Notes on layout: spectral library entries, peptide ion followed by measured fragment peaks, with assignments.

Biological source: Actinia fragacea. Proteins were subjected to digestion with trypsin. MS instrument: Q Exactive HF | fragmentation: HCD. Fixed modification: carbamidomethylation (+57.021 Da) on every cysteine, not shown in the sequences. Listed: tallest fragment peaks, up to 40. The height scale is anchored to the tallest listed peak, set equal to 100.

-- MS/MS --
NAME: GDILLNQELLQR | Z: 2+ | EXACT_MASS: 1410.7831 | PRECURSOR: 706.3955
# m/z (Th);Abund;Annotation
120.0812;22;
129.1027;17;
136.0759;13;
143.1182;9;
147.1131;9;
157.1339;18;
159.0919;7;
175.1193;21;y1
185.1288;62;
187.1084;7;
197.1288;11;
199.1809;29;
201.1238;9;
210.2836;8;
227.1757;14;
228.1340;7;
253.1913;9;
258.1455;9;a3
286.1398;30;b3
298.2128;42;
368.2301;8;
385.2561;24;
399.2240;10;b4
514.2980;10;
585.3351;25;
621.3895;12;
658.3885;7;y5
676.3376;8;
684.4043;12;
771.4363;29;
786.4476;12;y6
840.4313;11;
886.4620;31;
900.4915;34;y7
953.5158;7;
1001.4886;100;
1013.5716;23;y8
1114.5729;47;
1126.6608;8;y9
1227.6591;15;
ID confidence: 0.90